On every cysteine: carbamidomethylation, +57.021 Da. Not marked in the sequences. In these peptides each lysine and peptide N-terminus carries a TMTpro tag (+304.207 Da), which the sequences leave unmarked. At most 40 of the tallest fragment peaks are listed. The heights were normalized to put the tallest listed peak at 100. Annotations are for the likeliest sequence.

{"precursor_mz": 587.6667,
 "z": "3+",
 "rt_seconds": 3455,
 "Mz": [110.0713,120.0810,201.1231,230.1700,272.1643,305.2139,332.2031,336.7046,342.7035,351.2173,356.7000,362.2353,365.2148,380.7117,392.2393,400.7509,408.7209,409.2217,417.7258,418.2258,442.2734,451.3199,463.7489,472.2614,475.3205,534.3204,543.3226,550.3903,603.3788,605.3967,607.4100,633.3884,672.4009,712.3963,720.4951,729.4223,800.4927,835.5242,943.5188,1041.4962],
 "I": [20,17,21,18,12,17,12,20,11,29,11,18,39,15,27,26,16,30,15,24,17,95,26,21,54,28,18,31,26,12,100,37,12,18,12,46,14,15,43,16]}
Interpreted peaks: 451.3199 -> y1, 550.3903 -> y2, 607.4100 -> y3, 720.4951 -> y4, 835.5242 -> y5, 362.2353 -> b1, 475.3205 -> b2, 603.3788 -> b3, 1041.4962 -> b7, 672.4009 -> b4-H3PO4, 729.4223 -> b5-H3PO4, 943.5188 -> b7-H3PO4, 305.2139 -> cleaved tag
Assignment: GLQS(+79.97)GVDIGVK
Assignment confidence: 99%
Modifications: phosphorylation on S4
Chemical formula: C62[13C]14H132N15[15N]4O25P
Cleavages seen: 8 of 10
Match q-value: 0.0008
Protein: Calponin-2 (CNN2, Q99439)
Residues: 135-145
Protein's organism: Homo sapiens
Order taken from the database: S4-V6

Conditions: The sample analysed here came from Homo sapiens. The sample: strain: HEC-50B; material: cells; time: 12 days culture; extract: phosphopeptides (Fe-NTA enrichment); mixed conditions: wild type and MAPK14 knockout, 2D monolayer and 3D spheroid; fraction: 3. enzyme=trypsin. The instrument in this experiment was Orbitrap Exploris 480; ions were fragmented by HCD.